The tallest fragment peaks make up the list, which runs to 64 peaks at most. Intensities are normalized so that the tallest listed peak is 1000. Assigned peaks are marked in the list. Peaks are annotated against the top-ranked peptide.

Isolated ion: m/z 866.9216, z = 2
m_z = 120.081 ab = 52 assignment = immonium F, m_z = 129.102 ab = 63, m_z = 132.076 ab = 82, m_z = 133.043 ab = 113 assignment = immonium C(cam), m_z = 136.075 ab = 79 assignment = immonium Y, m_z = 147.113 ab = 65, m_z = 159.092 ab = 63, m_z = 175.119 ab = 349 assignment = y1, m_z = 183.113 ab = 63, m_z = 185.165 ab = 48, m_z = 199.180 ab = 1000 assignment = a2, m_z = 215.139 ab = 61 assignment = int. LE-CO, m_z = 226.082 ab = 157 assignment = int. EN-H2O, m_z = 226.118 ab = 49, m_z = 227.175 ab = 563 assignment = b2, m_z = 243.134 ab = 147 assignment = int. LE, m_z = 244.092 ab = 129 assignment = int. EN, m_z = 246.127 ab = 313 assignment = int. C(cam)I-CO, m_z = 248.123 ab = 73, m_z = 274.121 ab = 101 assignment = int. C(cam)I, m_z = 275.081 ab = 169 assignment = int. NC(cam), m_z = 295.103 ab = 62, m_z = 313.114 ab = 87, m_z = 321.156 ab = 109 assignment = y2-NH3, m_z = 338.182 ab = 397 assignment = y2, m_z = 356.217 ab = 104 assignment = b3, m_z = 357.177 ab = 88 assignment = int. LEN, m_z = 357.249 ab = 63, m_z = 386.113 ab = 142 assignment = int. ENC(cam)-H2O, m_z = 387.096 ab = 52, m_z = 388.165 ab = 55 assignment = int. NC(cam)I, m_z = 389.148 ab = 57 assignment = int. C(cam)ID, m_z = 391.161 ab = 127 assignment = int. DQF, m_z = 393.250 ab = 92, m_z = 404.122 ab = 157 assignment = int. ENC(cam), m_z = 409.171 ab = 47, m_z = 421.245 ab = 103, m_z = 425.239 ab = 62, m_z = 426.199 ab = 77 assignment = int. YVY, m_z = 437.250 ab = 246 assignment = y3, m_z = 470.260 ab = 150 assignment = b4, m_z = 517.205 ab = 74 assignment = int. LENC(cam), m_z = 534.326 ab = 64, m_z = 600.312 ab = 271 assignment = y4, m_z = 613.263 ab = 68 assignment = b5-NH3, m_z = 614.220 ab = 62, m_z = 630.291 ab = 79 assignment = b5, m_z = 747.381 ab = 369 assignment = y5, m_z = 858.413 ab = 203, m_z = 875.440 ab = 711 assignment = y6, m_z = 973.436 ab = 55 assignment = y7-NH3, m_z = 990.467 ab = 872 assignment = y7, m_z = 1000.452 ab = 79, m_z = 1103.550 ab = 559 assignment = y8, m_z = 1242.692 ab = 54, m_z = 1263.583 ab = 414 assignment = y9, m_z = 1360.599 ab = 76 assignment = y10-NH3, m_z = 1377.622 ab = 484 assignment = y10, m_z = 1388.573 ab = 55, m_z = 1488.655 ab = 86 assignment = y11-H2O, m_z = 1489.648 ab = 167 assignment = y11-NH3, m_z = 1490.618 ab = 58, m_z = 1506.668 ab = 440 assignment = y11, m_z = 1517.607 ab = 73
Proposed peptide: LLENC(cam)IDQFYVYR (near certain, 99%)
PTMs: carbamidomethylation on C5; Elemental formula: C79H117N19O23S; Calculated monoisotopic mass: 1731.8290 Da; Bonds covered: 11 of 12; Protein: TPR and ankyrin repeat-containing protein 1 (TRANK1, O15050); Residues: 2365-2377; Species: Homo sapiens; Measured neutral mass: 1731.829 Da; Order not fixed by the main ion series: none

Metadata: Derived from Homo sapiens. Proteolysis was carried out with trypsin. Fragmented using HCD.